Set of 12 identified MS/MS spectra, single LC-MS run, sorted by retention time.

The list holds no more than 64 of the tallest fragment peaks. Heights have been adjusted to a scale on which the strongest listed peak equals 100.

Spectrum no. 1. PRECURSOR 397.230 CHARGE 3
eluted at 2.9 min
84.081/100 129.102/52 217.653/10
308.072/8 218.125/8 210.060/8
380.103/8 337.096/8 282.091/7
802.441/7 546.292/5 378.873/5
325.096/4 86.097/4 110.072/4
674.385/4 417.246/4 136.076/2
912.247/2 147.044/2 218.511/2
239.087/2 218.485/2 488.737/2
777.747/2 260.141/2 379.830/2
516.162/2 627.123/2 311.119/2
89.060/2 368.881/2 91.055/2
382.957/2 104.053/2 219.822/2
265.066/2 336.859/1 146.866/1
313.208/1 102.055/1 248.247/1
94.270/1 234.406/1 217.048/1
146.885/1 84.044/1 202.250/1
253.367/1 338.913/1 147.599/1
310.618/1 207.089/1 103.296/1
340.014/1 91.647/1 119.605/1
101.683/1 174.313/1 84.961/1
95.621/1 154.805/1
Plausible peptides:
#1 KMKQKEREL	probable
Elemental formula: C50H92N16O15S
Intensity explained: 42%
Bond coverage: 5 of 8
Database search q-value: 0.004
Order not shown by the fragments: K1-M2, R7-L9
Assigned peaks:
84.081/100 [immonium K-17] 129.102/52 [none] 217.653/10 [none]
308.072/8 [none] 218.125/8 [none] 210.060/8 [none]
380.103/8 [none] 337.096/8 [none] 282.091/7 [none]
802.441/7 [y6] 546.292/5 [y4] 378.873/5 [none]
325.096/4 [none] 86.097/4 [immonium L/I] 110.072/4 [none]
674.385/4 [y5] 417.246/4 [y3] 136.076/2 [none]
912.247/2 [none] 147.044/2 [none] 218.511/2 [none]
239.087/2 [none] 218.485/2 [none] 488.737/2 [none]
777.747/2 [none] 260.141/2 [b2] 379.830/2 [none]
516.162/2 [none] 627.123/2 [none] 311.119/2 [none]
89.060/2 [none] 368.881/2 [none] 91.055/2 [none]
382.957/2 [none] 104.053/2 [immonium M] 219.822/2 [none]
265.066/2 [none] 336.859/1 [none] 146.866/1 [none]
313.208/1 [none] 102.055/1 [immonium E] 248.247/1 [none]
94.270/1 [none] 234.406/1 [none] 217.048/1 [none]
146.885/1 [none] 84.044/1 [immonium E-18] 202.250/1 [none]
253.367/1 [none] 338.913/1 [none] 147.599/1 [none]
310.618/1 [none] 207.089/1 [none] 103.296/1 [none]
340.014/1 [none] 91.647/1 [none] 119.605/1 [none]
101.683/1 [none] 174.313/1 [none] 84.961/1 [none]
95.621/1 [none] 154.805/1 [none]

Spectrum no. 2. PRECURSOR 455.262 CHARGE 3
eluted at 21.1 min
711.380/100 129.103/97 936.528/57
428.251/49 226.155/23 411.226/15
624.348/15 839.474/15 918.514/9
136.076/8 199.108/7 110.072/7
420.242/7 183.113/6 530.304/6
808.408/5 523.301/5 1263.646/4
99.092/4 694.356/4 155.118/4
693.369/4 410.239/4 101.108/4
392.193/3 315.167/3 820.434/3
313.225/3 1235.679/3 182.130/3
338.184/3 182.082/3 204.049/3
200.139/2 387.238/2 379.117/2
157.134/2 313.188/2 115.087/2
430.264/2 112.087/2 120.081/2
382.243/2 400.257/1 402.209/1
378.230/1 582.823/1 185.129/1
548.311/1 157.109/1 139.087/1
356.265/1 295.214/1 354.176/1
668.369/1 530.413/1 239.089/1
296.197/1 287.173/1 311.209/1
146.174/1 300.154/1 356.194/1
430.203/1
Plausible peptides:
#1 KALDPKSTGRKY	confident
Elemental formula: C60H102N18O18
Intensity explained: 67%
Bond coverage: 9 of 11
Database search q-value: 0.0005
Order not shown by the fragments: G9-K11
Assigned peaks:
711.380/100 [y6] 129.103/97 [none] 936.528/57 [y8]
428.251/49 [b4] 226.155/23 [internal PK] 411.226/15 [b4-17]
624.348/15 [y5] 839.474/15 [y7] 918.514/9 [y8-18]
136.076/8 [immonium Y] 199.108/7 [none] 110.072/7 [none]
420.242/7 [y7^2] 183.113/6 [b2-17] 530.304/6 [none]
808.408/5 [none] 523.301/5 [y4] 1263.646/4 [none]
99.092/4 [none] 694.356/4 [y6-17] 155.118/4 [none]
693.369/4 [y6-18] 410.239/4 [b4-18] 101.108/4 [a1]
392.193/3 [none] 315.167/3 [none] 820.434/3 [none]
313.225/3 [b3] 1235.679/3 [y11] 182.130/3 [b2-18]
338.184/3 [none] 182.082/3 [y1] 204.049/3 [none]
200.139/2 [b2] 387.238/2 [none] 379.117/2 [none]
157.134/2 [internal AL-28] 313.188/2 [internal PKS] 115.087/2 [none]
430.264/2 [none] 112.087/2 [immonium R-17] 120.081/2 [none]
382.243/2 [none] 400.257/1 [a4] 402.209/1 [internal STGR]
378.230/1 [none] 582.823/1 [y10^2] 185.129/1 [internal AL]
548.311/1 [none] 157.109/1 [none] 139.087/1 [none]
356.265/1 [none] 295.214/1 [b3-18] 354.176/1 [none]
668.369/1 [none] 530.413/1 [none] 239.089/1 [none]
296.197/1 [b3-17] 287.173/1 [none] 311.209/1 [none]
146.174/1 [none] 300.154/1 [internal ALD] 356.194/1 [y6^2]
430.203/1 [none]

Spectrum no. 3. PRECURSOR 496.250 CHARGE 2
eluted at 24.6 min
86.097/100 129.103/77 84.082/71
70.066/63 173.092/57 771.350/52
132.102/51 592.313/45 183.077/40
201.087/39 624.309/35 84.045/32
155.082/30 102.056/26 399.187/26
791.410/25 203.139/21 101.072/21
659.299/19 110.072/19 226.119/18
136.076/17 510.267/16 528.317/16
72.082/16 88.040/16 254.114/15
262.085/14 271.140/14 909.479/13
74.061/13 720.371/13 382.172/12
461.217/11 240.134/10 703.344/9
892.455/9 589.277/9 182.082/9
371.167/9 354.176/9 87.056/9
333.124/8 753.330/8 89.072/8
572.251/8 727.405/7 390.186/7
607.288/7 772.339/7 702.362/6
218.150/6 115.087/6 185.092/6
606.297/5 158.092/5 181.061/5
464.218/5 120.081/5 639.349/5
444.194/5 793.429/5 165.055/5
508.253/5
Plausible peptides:
#1 EAAQKNM(ox)AL	confident
Elemental formula: C40H70N12O15S
Intensity explained: 61%
Bond coverage: 6 of 8
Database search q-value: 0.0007
Order not shown by the fragments: E1-A2, N6-M7
Assigned peaks:
86.097/100 [immonium L/I] 129.103/77 [none] 84.082/71 [immonium K-17]
70.066/63 [none] 173.092/57 [a2] 771.350/52 [b7-18]
132.102/51 [y1] 592.313/45 [y5] 183.077/40 [b2-18]
201.087/39 [b2] 624.309/35 [b6-18] 84.045/32 [immonium E-18]
155.082/30 [none] 102.056/26 [a1] 399.187/26 [none]
791.410/25 [y7] 203.139/21 [y2] 101.072/21 [immonium Q]
659.299/19 [none] 110.072/19 [none] 226.119/18 [none]
136.076/17 [none] 510.267/16 [b5-18] 528.317/16 [y5-64]
72.082/16 [none] 88.040/16 [none] 254.114/15 [b3-18]
262.085/14 [internal NM(ox)] 271.140/14 [internal AAQ] 909.479/13 [none]
74.061/13 [none] 720.371/13 [y6] 382.172/12 [b4-18]
461.217/11 [internal KNM(ox)A] 240.134/10 [none] 703.344/9 [y6-17]
892.455/9 [none] 589.277/9 [none] 182.082/9 [none]
371.167/9 [none] 354.176/9 [none] 87.056/9 [immonium N]
333.124/8 [internal NM(ox)A] 753.330/8 [none] 89.072/8 [none]
572.251/8 [none] 727.405/7 [y7-64] 390.186/7 [none]
607.288/7 [none] 772.339/7 [none] 702.362/6 [none]
218.150/6 [none] 115.087/6 [none] 185.092/6 [none]
606.297/5 [none] 158.092/5 [none] 181.061/5 [none]
464.218/5 [y4] 120.081/5 [none] 639.349/5 [none]
444.194/5 [none] 793.429/5 [none] 165.055/5 [none]
508.253/5 [none]

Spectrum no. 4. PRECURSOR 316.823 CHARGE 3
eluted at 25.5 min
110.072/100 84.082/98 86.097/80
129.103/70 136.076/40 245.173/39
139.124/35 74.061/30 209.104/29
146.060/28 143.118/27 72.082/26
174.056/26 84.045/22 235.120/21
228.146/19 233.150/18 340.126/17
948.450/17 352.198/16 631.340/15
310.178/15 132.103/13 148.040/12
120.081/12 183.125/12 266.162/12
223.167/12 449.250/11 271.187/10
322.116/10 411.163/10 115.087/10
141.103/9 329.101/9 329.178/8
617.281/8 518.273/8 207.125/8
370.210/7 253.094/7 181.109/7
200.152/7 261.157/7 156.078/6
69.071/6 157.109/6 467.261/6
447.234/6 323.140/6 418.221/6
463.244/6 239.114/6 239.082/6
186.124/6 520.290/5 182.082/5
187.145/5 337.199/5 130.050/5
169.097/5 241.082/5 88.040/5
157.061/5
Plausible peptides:
#1 ASDHAPHTL	confident
Elemental formula: C40H61N13O14
Intensity explained: 30%
Bond coverage: 5 of 8
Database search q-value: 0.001
Order not shown by the fragments: A1-H4
Assigned peaks:
110.072/100 [immonium H] 84.082/98 [none] 86.097/80 [immonium L/I]
129.103/70 [none] 136.076/40 [none] 245.173/39 [none]
139.124/35 [none] 74.061/30 [immonium T] 209.104/29 [none]
146.060/28 [none] 143.118/27 [none] 72.082/26 [none]
174.056/26 [none] 84.045/22 [none] 235.120/21 [none]
228.146/19 [none] 233.150/18 [y2] 340.126/17 [internal SDH]
948.450/17 [none] 352.198/16 [y3-18] 631.340/15 [none]
310.178/15 [none] 132.103/13 [y1] 148.040/12 [none]
120.081/12 [none] 183.125/12 [none] 266.162/12 [none]
223.167/12 [none] 449.250/11 [y4-18] 271.187/10 [none]
322.116/10 [internal SDH-18] 411.163/10 [b4] 115.087/10 [none]
141.103/9 [none] 329.101/9 [none] 329.178/8 [y6-18^2]
617.281/8 [none] 518.273/8 [none] 207.125/8 [none]
370.210/7 [y3] 253.094/7 [none] 181.109/7 [none]
200.152/7 [none] 261.157/7 [none] 156.078/6 [none]
69.071/6 [none] 157.109/6 [none] 467.261/6 [y4]
447.234/6 [none] 323.140/6 [none] 418.221/6 [none]
463.244/6 [none] 239.114/6 [none] 239.082/6 [none]
186.124/6 [none] 520.290/5 [y5-18] 182.082/5 [none]
187.145/5 [none] 337.199/5 [none] 130.050/5 [none]
169.097/5 [none] 241.082/5 [none] 88.040/5 [immonium D]
157.061/5 [none]

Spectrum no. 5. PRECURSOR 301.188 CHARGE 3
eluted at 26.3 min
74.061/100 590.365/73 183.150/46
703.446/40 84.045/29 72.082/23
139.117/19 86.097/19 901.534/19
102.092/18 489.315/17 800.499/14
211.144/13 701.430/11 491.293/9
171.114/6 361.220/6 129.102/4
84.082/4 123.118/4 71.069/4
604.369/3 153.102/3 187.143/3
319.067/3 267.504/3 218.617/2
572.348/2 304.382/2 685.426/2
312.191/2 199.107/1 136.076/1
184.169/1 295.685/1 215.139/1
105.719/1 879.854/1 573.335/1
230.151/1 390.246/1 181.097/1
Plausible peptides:
#1 TPLTKRSV	confident
Elemental formula: C39H72N12O12
Intensity explained: 73%
Bond coverage: 5 of 7
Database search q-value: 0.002
Order not shown by the fragments: R6-V8
Assigned peaks:
74.061/100 [a1] 590.365/73 [y5] 183.150/46 [internal PL-28]
703.446/40 [y6] 84.045/29 [none] 72.082/23 [immonium V]
139.117/19 [none] 86.097/19 [immonium L/I] 901.534/19 [none]
102.092/18 [none] 489.315/17 [y4] 800.499/14 [y7]
211.144/13 [internal PL] 701.430/11 [none] 491.293/9 [none]
171.114/6 [a2] 361.220/6 [y3] 129.102/4 [none]
84.082/4 [immonium K-17] 123.118/4 [none] 71.069/4 [none]
604.369/3 [none] 153.102/3 [none] 187.143/3 [internal LT-28]
319.067/3 [none] 267.504/3 [y7^3] 218.617/2 [none]
572.348/2 [y5-18] 304.382/2 [none] 685.426/2 [none]
312.191/2 [b3] 199.107/1 [b2] 136.076/1 [none]
184.169/1 [none] 295.685/1 [y5^2] 215.139/1 [internal LT]
105.719/1 [none] 879.854/1 [none] 573.335/1 [y5-17]
230.151/1 [internal TK] 390.246/1 [none] 181.097/1 [b2-18]

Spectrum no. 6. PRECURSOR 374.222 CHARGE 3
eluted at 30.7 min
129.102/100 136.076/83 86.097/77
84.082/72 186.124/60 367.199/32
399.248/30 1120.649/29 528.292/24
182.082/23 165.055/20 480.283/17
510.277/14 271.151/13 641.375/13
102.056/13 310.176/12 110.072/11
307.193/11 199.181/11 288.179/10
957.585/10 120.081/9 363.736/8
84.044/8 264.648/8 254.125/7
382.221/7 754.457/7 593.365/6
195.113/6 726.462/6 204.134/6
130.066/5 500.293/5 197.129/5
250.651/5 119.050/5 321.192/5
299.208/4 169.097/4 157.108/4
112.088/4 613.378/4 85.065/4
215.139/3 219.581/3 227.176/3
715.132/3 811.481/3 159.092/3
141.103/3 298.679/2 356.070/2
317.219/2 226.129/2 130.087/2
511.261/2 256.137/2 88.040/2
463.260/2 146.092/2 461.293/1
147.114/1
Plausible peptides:
#1 RNKELIGKY	confident
Elemental formula: C50H85N15O14
Intensity explained: 71%
Bond coverage: 7 of 8
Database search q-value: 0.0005
Order not shown by the fragments: R1-N2
Assigned peaks:
129.102/100 [none] 136.076/83 [immonium Y] 86.097/77 [immonium L/I]
84.082/72 [immonium K-17] 186.124/60 [internal GK] 367.199/32 [y3]
399.248/30 [b3] 1120.649/29 [p] 528.292/24 [b4]
182.082/23 [y1] 165.055/20 [none] 480.283/17 [y4]
510.277/14 [b4-18] 271.151/13 [b2] 641.375/13 [b5]
102.056/13 [immonium E] 310.176/12 [y2] 110.072/11 [none]
307.193/11 [none] 199.181/11 [internal LI-28] 288.179/10 [none]
957.585/10 [none] 120.081/9 [none] 363.736/8 [none]
84.044/8 [immonium E-18] 264.648/8 [b4^2] 254.125/7 [b2-17]
382.221/7 [b3-17] 754.457/7 [b6] 593.365/6 [y5]
195.113/6 [none] 726.462/6 [a6] 204.134/6 [none]
130.066/5 [none] 500.293/5 [a4] 197.129/5 [none]
250.651/5 [none] 119.050/5 [none] 321.192/5 [b5^2]
299.208/4 [internal IGK] 169.097/4 [none] 157.108/4 [none]
112.088/4 [immonium R-17] 613.378/4 [a5] 85.065/4 [none]
215.139/3 [none] 219.581/3 [none] 227.176/3 [internal LI]
715.132/3 [none] 811.481/3 [b7] 159.092/3 [none]
141.103/3 [none] 298.679/2 [none] 356.070/2 [none]
317.219/2 [none] 226.129/2 [none] 130.087/2 [none]
511.261/2 [b4-17] 256.137/2 [b4-17^2] 88.040/2 [none]
463.260/2 [y4-17] 146.092/2 [none] 461.293/1 [b8-18^2]
147.114/1 [none]

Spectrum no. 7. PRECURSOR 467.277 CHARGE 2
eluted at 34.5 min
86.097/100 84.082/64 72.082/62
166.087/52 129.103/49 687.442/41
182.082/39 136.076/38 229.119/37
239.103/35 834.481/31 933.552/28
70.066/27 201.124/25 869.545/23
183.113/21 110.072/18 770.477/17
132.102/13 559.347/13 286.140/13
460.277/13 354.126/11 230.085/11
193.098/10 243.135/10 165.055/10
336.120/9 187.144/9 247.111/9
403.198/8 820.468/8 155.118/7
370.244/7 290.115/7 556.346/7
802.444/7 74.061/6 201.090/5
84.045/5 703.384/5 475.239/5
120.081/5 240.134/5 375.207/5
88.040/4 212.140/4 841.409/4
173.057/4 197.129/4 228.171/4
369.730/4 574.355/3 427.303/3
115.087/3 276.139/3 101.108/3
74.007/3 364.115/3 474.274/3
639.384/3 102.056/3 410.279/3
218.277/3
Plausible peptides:
#1 VM(ox)KVKAEL	confident
Elemental formula: C41H76N10O12S
Intensity explained: 43%
Bond coverage: 5 of 7
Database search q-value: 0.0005
Order not shown by the fragments: K5-E7
Assigned peaks:
86.097/100 [immonium L/I] 84.082/64 [immonium K-17] 72.082/62 [immonium V]
166.087/52 [none] 129.103/49 [none] 687.442/41 [y6]
182.082/39 [none] 136.076/38 [none] 229.119/37 [none]
239.103/35 [none] 834.481/31 [y7] 933.552/28 [none]
70.066/27 [none] 201.124/25 [none] 869.545/23 [none]
183.113/21 [b2-64] 110.072/18 [none] 770.477/17 [y7-64]
132.102/13 [y1] 559.347/13 [y5] 286.140/13 [none]
460.277/13 [y4] 354.126/11 [none] 230.085/11 [none]
193.098/10 [none] 243.135/10 [y2-18] 165.055/10 [none]
336.120/9 [none] 187.144/9 [none] 247.111/9 [b2]
403.198/8 [none] 820.468/8 [none] 155.118/7 [none]
370.244/7 [none] 290.115/7 [none] 556.346/7 [none]
802.444/7 [b7] 74.061/6 [none] 201.090/5 [none]
84.045/5 [immonium E-18] 703.384/5 [none] 475.239/5 [none]
120.081/5 [none] 240.134/5 [none] 375.207/5 [b3]
88.040/4 [none] 212.140/4 [none] 841.409/4 [none]
173.057/4 [none] 197.129/4 [none] 228.171/4 [none]
369.730/4 [none] 574.355/3 [none] 427.303/3 [internal KVKA]
115.087/3 [none] 276.139/3 [none] 101.108/3 [immonium K]
74.007/3 [none] 364.115/3 [none] 474.274/3 [b4]
639.384/3 [none] 102.056/3 [immonium E] 410.279/3 [b4-64]
218.277/3 [none]

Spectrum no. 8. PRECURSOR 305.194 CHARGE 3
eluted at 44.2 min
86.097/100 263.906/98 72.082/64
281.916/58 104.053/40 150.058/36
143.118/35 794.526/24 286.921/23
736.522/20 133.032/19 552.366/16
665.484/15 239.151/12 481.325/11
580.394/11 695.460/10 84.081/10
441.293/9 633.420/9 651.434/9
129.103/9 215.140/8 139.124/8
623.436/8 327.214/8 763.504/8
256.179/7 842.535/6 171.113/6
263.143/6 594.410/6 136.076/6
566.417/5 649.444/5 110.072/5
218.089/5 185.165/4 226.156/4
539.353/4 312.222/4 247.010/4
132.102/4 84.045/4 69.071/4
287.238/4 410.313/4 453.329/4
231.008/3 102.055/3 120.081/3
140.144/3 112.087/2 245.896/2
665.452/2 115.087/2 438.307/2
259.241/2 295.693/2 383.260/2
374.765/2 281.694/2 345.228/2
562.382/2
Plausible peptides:
#1 AVRPKVLM	confident
Elemental formula: C41H76N12O9S
Intensity explained: 47%
Bond coverage: 6 of 7
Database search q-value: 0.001
Order not shown by the fragments: P4-K5
Assigned peaks:
86.097/100 [immonium L/I] 263.906/98 [none] 72.082/64 [immonium V]
281.916/58 [none] 104.053/40 [immonium M] 150.058/36 [y1]
143.118/35 [a2] 794.526/24 [none] 286.921/23 [none]
736.522/20 [none] 133.032/19 [none] 552.366/16 [b5]
665.484/15 [none] 239.151/12 [none] 481.325/11 [internal VRPK]
580.394/11 [none] 695.460/10 [none] 84.081/10 [immonium K-17]
441.293/9 [none] 633.420/9 [b6-18] 651.434/9 [b6]
129.103/9 [none] 215.140/8 [none] 139.124/8 [none]
623.436/8 [a6] 327.214/8 [b3] 763.504/8 [none]
256.179/7 [internal VR] 842.535/6 [y7] 171.113/6 [b2]
263.143/6 [y2] 594.410/6 [none] 136.076/6 [none]
566.417/5 [none] 649.444/5 [none] 110.072/5 [none]
218.089/5 [none] 185.165/4 [none] 226.156/4 [internal PK]
539.353/4 [none] 312.222/4 [none] 247.010/4 [none]
132.102/4 [none] 84.045/4 [none] 69.071/4 [none]
287.238/4 [none] 410.313/4 [none] 453.329/4 [none]
231.008/3 [none] 102.055/3 [none] 120.081/3 [none]
140.144/3 [none] 112.087/2 [immonium R-17] 245.896/2 [none]
665.452/2 [none] 115.087/2 [none] 438.307/2 [internal PKVL]
259.241/2 [none] 295.693/2 [none] 383.260/2 [none]
374.765/2 [none] 281.694/2 [none] 345.228/2 [none]
562.382/2 [none]

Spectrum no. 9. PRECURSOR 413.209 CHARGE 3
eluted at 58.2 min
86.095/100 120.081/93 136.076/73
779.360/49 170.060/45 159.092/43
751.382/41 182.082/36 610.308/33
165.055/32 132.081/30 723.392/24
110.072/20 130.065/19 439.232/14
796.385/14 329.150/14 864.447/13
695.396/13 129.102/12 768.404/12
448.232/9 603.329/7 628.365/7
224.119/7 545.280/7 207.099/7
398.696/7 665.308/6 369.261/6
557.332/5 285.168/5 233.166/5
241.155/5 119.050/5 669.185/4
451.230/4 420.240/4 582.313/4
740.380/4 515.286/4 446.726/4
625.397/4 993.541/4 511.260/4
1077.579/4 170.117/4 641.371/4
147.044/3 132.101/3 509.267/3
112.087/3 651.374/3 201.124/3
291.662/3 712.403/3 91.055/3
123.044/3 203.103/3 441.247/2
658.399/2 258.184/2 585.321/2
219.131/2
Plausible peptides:
#1 WTSRQHLFY	probable
Elemental formula: C59H80N16O14
Intensity explained: 50%
Bond coverage: 3 of 8
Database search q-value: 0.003
Order not shown by the fragments: W1-H6
Assigned peaks:
86.095/100 [immonium L/I] 120.081/93 [immonium F] 136.076/73 [immonium Y]
779.360/49 [b6-17] 170.060/45 [none] 159.092/43 [immonium W]
751.382/41 [none] 182.082/36 [y1] 610.308/33 [none]
165.055/32 [none] 132.081/30 [none] 723.392/24 [none]
110.072/20 [immonium H] 130.065/19 [none] 439.232/14 [none]
796.385/14 [b6] 329.150/14 [y2] 864.447/13 [none]
695.396/13 [none] 129.102/12 [none] 768.404/12 [none]
448.232/9 [none] 603.329/7 [none] 628.365/7 [none]
224.119/7 [none] 545.280/7 [none] 207.099/7 [none]
398.696/7 [b6^2] 665.308/6 [none] 369.261/6 [none]
557.332/5 [none] 285.168/5 [internal RQ] 233.166/5 [none]
241.155/5 [none] 119.050/5 [none] 669.185/4 [none]
451.230/4 [none] 420.240/4 [none] 582.313/4 [none]
740.380/4 [none] 515.286/4 [none] 446.726/4 [b7-17^2]
625.397/4 [none] 993.541/4 [none] 511.260/4 [none]
1077.579/4 [none] 170.117/4 [none] 641.371/4 [none]
147.044/3 [none] 132.101/3 [none] 509.267/3 [none]
112.087/3 [immonium R-17] 651.374/3 [none] 201.124/3 [none]
291.662/3 [none] 712.403/3 [none] 91.055/3 [none]
123.044/3 [none] 203.103/3 [none] 441.247/2 [none]
658.399/2 [none] 258.184/2 [none] 585.321/2 [none]
219.131/2 [none]

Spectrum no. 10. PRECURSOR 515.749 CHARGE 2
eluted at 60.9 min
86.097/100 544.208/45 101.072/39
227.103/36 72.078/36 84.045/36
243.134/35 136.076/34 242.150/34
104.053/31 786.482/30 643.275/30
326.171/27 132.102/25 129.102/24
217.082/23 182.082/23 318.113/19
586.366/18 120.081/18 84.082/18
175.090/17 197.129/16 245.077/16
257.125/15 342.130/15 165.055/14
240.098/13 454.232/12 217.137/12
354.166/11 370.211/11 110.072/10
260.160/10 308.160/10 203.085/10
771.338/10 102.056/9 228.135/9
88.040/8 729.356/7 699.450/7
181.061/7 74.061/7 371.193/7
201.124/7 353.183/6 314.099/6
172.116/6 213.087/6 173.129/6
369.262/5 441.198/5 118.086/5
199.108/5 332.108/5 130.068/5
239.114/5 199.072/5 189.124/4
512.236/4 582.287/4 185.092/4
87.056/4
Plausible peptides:
#1 MADPEVQQI	confident
Elemental formula: C43H71N11O16S
Intensity explained: 53%
Bond coverage: 6 of 8
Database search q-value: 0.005
Order not shown by the fragments: M1-A2, P4-E5
Assigned peaks:
86.097/100 [immonium L/I] 544.208/45 [b5] 101.072/39 [immonium Q]
227.103/36 [none] 72.078/36 [none] 84.045/36 [immonium E-18]
243.134/35 [y2-17] 136.076/34 [none] 242.150/34 [y2-18]
104.053/31 [immonium M] 786.482/30 [none] 643.275/30 [b6]
326.171/27 [internal PEV] 132.102/25 [y1] 129.102/24 [none]
217.082/23 [none] 182.082/23 [none] 318.113/19 [b3]
586.366/18 [none] 120.081/18 [none] 84.082/18 [none]
175.090/17 [a2] 197.129/16 [none] 245.077/16 [none]
257.125/15 [none] 342.130/15 [internal DPE] 165.055/14 [none]
240.098/13 [none] 454.232/12 [internal PEVQ] 217.137/12 [none]
354.166/11 [none] 370.211/11 [y3-18] 110.072/10 [none]
260.160/10 [y2] 308.160/10 [internal PEV-18] 203.085/10 [b2]
771.338/10 [b7] 102.056/9 [immonium E] 228.135/9 [none]
88.040/8 [immonium D] 729.356/7 [none] 699.450/7 [none]
181.061/7 [none] 74.061/7 [none] 371.193/7 [y3-17]
201.124/7 [none] 353.183/6 [none] 314.099/6 [none]
172.116/6 [none] 213.087/6 [none] 173.129/6 [none]
369.262/5 [none] 441.198/5 [internal DPEV] 118.086/5 [none]
199.108/5 [none] 332.108/5 [none] 130.068/5 [none]
239.114/5 [none] 199.072/5 [none] 189.124/4 [none]
512.236/4 [none] 582.287/4 [internal PEVQQ] 185.092/4 [none]
87.056/4 [none]

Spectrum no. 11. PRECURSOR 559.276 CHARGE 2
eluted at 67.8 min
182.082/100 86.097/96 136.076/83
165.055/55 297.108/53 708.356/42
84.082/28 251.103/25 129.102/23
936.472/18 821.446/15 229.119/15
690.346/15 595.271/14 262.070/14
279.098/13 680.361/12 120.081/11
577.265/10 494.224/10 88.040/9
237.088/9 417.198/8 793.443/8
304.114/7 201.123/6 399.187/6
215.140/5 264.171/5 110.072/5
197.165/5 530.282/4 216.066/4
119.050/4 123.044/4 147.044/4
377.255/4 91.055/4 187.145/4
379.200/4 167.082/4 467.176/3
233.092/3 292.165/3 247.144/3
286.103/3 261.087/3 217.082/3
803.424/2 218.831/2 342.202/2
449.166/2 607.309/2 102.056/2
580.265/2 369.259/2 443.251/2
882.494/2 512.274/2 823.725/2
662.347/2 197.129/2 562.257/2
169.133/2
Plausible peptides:
#1 KYSDTLLDY	confident
Elemental formula: C51H76N10O18
Intensity explained: 77%
Bond coverage: 7 of 8
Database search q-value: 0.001
Order not shown by the fragments: K1-Y2
Assigned peaks:
182.082/100 [y1] 86.097/96 [immonium L/I] 136.076/83 [immonium Y]
165.055/55 [none] 297.108/53 [y2] 708.356/42 [b6]
84.082/28 [immonium K-17] 251.103/25 [internal YS] 129.102/23 [none]
936.472/18 [b8] 821.446/15 [b7] 229.119/15 [internal LD]
690.346/15 [b6-18] 595.271/14 [b5] 262.070/14 [none]
279.098/13 [y2-18] 680.361/12 [a6] 120.081/11 [none]
577.265/10 [b5-18] 494.224/10 [b4] 88.040/9 [immonium D]
237.088/9 [none] 417.198/8 [internal SDTL] 793.443/8 [a7]
304.114/7 [internal SDT] 201.123/6 [internal LD-28] 399.187/6 [none]
215.140/5 [internal TL] 264.171/5 [a2] 110.072/5 [none]
197.165/5 [none] 530.282/4 [none] 216.066/4 [none]
119.050/4 [none] 123.044/4 [none] 147.044/4 [none]
377.255/4 [none] 91.055/4 [none] 187.145/4 [internal TL-28]
379.200/4 [b3] 167.082/4 [none] 467.176/3 [internal YSDT]
233.092/3 [internal YS-18] 292.165/3 [b2] 247.144/3 [none]
286.103/3 [internal SDT-18] 261.087/3 [none] 217.082/3 [internal DT]
803.424/2 [b7-18] 218.831/2 [none] 342.202/2 [internal LLD]
449.166/2 [none] 607.309/2 [none] 102.056/2 [none]
580.265/2 [none] 369.259/2 [none] 443.251/2 [internal DTLL]
882.494/2 [none] 512.274/2 [none] 823.725/2 [none]
662.347/2 [none] 197.129/2 [internal TL-18] 562.257/2 [none]
169.133/2 [none]

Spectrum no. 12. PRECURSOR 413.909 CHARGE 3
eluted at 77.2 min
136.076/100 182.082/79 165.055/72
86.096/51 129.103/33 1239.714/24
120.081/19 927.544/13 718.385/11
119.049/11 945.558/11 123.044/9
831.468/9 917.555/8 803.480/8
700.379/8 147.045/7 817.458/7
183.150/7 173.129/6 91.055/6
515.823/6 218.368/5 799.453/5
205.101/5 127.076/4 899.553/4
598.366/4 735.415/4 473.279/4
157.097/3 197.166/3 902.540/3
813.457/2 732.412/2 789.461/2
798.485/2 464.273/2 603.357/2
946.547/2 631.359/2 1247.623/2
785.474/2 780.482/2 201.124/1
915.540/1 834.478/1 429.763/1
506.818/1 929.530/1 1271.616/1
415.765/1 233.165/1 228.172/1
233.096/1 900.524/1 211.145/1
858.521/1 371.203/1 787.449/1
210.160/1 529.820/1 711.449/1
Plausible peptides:
#1 KVVDRIFSLY	confident
Elemental formula: C59H94N14O15
Intensity explained: 56%
Bond coverage: 6 of 9
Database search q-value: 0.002
Order not shown by the fragments: K1-V2, V3-R5
Assigned peaks:
136.076/100 [immonium Y] 182.082/79 [y1] 165.055/72 [none]
86.096/51 [immonium L/I] 129.103/33 [none] 1239.714/24 [p]
120.081/19 [immonium F] 927.544/13 [b8-18] 718.385/11 [none]
119.049/11 [none] 945.558/11 [b8] 123.044/9 [none]
831.468/9 [none] 917.555/8 [a8] 803.480/8 [none]
700.379/8 [none] 147.045/7 [none] 817.458/7 [none]
183.150/7 [none] 173.129/6 [internal SL-28] 91.055/6 [none]
515.823/6 [none] 218.368/5 [none] 799.453/5 [none]
205.101/5 [none] 127.076/4 [none] 899.553/4 [none]
598.366/4 [b5] 735.415/4 [none] 473.279/4 [b8^2]
157.097/3 [none] 197.166/3 [none] 902.540/3 [none]
813.457/2 [none] 732.412/2 [none] 789.461/2 [none]
798.485/2 [none] 464.273/2 [b8-18^2] 603.357/2 [none]
946.547/2 [none] 631.359/2 [none] 1247.623/2 [none]
785.474/2 [none] 780.482/2 [none] 201.124/1 [internal SL]
915.540/1 [none] 834.478/1 [none] 429.763/1 [b7^2]
506.818/1 [none] 929.530/1 [none] 1271.616/1 [none]
415.765/1 [none] 233.165/1 [none] 228.172/1 [b2]
233.096/1 [none] 900.524/1 [none] 211.145/1 [b2-17]
858.521/1 [b7] 371.203/1 [internal VDR] 787.449/1 [none]
210.160/1 [b2-18] 529.820/1 [b9^2] 711.449/1 [b6]

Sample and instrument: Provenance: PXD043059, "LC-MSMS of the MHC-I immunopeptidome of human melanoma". The sample was sourced from Homo sapiens. Conditions of this sample: extract: MHC class I immunoprecipitated peptides. The peptides were measured without protease digestion. Instrument for these spectra: orbitrap.